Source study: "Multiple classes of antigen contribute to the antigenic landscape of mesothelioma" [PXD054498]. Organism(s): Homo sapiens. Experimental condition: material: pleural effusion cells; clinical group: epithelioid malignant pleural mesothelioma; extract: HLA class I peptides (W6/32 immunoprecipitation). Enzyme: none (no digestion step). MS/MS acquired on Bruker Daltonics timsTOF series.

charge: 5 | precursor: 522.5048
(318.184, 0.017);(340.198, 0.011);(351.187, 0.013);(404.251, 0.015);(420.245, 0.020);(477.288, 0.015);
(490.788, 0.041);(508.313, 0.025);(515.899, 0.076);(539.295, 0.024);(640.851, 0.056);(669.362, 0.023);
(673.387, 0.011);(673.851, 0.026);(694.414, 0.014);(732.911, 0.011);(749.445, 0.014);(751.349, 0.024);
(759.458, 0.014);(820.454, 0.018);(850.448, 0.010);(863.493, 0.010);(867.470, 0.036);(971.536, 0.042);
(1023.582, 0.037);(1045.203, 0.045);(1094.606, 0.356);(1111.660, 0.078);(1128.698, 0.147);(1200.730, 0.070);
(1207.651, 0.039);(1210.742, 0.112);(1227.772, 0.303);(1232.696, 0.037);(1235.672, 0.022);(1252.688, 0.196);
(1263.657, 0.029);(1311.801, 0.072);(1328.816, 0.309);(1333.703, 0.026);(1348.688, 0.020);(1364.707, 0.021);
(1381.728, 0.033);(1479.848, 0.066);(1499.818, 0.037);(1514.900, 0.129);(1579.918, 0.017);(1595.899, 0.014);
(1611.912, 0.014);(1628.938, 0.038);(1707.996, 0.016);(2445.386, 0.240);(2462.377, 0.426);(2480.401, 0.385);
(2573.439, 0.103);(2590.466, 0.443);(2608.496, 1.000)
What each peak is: 508.313 is y7^2; 1128.698 is y8 +L; 1227.772 is y9 +V; 1328.816 is y10 +T; 1514.900 is y11 +W; 1628.938 is y12 +N; 867.470 is b7; 490.788 is b8^2 +I; 1094.606 is b9 +N; 640.851 is b10^2 +W; 1381.728 is b11 +T; 2462.377 is b19; 1111.660 is y8-NH3; 1210.742 is y9-NH3; 1311.801 is y10-NH3; 749.445 is y11-NH3^2; 1611.912 is y12-NH3; 850.448 is b7-NH3; 539.295 is b9-NH3^2; 1263.657 is b10-NH3; 1364.707 is b11-NH3; 2445.386 is b19-NH3; 2608.496 is prec
Leading candidate: SKRNPRQINWTVLYRRKHKK, good, 90%
Calculated monoisotopic mass: 2607.5099 Da
Precursor error: -8.5 ppm
Explained intensity: 65%
Backbone bonds with an ion: 8 of 19
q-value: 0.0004
From protein: Large ribosomal subunit protein eL24 (RPL24, P83731)
Position in protein: 42-61
Species: Homo sapiens
Residues whose order the peaks leave open: S1-Q7, Y14-K19